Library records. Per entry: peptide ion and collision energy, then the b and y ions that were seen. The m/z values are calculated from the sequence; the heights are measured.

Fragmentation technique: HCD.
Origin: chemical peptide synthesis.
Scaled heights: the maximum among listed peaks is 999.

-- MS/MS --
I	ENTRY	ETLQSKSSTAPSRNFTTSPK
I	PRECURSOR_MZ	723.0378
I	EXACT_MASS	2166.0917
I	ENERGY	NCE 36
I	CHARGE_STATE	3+
MZ height label
147.113 180 y1
231.098 270 b2
244.166 999 y2
331.198 210 y3
344.182 80 b3
432.245 50 y4
472.240 30 b4
533.293 40 y5
559.272 70 b5
567.799 90 y10++
603.317 230 y11++
653.841 50 y12++
680.361 100 y6
687.355 20 b13++
697.357 130 y13++
740.873 480 y14++
744.376 20 b14++
774.399 40 b7
794.404 30 y7
804.921 290 y15++
817.910 20 b15++
848.437 699 y16++
861.431 20 b8
912.466 230 y17++
918.958 10 b17++
962.479 60 b9
969.008 100 y18++
1019.532 10 y19++
1037.537 10 y9
1134.590 190 y10
1205.627 40 y11
1306.675 10 y12
1393.707 40 y13
1480.739 50 y14

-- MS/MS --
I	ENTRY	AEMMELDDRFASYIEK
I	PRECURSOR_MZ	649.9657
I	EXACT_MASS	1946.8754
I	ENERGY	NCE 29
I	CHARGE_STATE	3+
MZ height label
147.113 40 y1
201.087 320 b2
276.155 60 y2
332.127 70 b3
389.239 20 y3
507.274 30 y8++
552.303 10 y4
564.788 120 y9++
622.301 80 y10++
639.335 20 y5
678.843 190 y11++
710.372 10 y6
743.365 420 y12++
808.885 609 y13++
874.405 999 y14++
938.926 80 y15++
1013.541 20 y8
1128.568 10 y9

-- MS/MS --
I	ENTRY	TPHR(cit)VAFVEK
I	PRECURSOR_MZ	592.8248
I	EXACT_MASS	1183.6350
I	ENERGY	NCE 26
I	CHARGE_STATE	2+
MZ height label
147.113 60 y1
199.108 30 b2
276.155 50 y2
336.167 20 b3
375.224 20 y3
493.775 999 y8++
542.301 70 y9++
692.398 80 y6
849.483 40 y7
909.494 20 b8
986.542 30 y8

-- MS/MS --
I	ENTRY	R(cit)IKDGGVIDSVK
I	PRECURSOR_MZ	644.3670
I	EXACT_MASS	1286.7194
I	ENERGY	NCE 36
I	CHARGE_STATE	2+
MZ height label
147.113 500 y1
246.181 150 y2
271.176 80 b2
333.213 410 y3
448.240 280 y4
478.264 30 b9++
509.282 629 y10++
514.298 20 b4
561.324 220 y5
565.824 280 y11++
571.320 40 b5
628.341 20 b6
660.393 40 y6
717.414 90 y7
727.410 60 b7
774.436 559 y8
889.463 999 y9
955.521 10 b9
1017.557 649 y10
1042.553 10 b10
1130.642 130 y11

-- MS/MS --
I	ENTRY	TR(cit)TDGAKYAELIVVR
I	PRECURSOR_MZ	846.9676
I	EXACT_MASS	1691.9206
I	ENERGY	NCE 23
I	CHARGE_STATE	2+
MZ height label
175.119 130 y1
259.140 250 b2
274.187 30 y2
360.188 40 b3
373.256 40 y3
475.215 300 b4
486.340 40 y4
599.424 150 y5
603.273 80 b6
609.864 170 y11++
667.377 80 y12++
717.901 999 y13++
728.466 120 y6
731.368 50 b7
796.444 30 y14++
799.504 160 y7
894.432 100 b8
962.567 410 y8
1090.662 260 y9
1094.511 70 b10
1207.595 40 b11
1218.720 440 y11
1320.679 40 b12
1333.747 100 y12
1434.795 360 y13
1518.816 40 b14

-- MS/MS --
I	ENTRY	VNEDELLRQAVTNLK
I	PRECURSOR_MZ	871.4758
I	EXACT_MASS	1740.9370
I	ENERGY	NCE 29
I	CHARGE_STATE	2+
MZ height label
147.113 480 y1
214.119 250 b2
260.197 450 y2
343.161 70 b3
374.240 430 y3
458.188 80 b4
475.287 999 y4
549.283 90 b9++
574.356 180 y5
578.364 70 y10++
584.801 420 b10++
587.231 70 b5
634.336 180 b11++
642.885 470 y11++
684.859 190 b12++
700.399 230 y12++
741.881 170 b13++
764.920 200 y13++
773.452 90 y7
798.423 440 b14++
821.942 260 y14++
929.553 260 y8
969.500 250 b8
1042.637 170 y9
1097.559 200 b9
1168.596 490 b10
1267.664 999 b11
1368.712 290 b12
1482.755 380 b13
1595.839 220 b14

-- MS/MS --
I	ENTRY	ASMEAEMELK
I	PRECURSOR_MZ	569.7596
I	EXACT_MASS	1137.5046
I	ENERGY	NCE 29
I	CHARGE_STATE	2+
MZ height label
147.113 140 y1
159.076 210 b2
260.197 170 y2
290.117 30 b3
389.239 40 y3
425.205 20 y7++
490.725 230 y8++
520.280 210 y4
649.323 310 y5
720.360 999 y6
849.402 889 y7
980.443 380 y8
1067.475 120 y9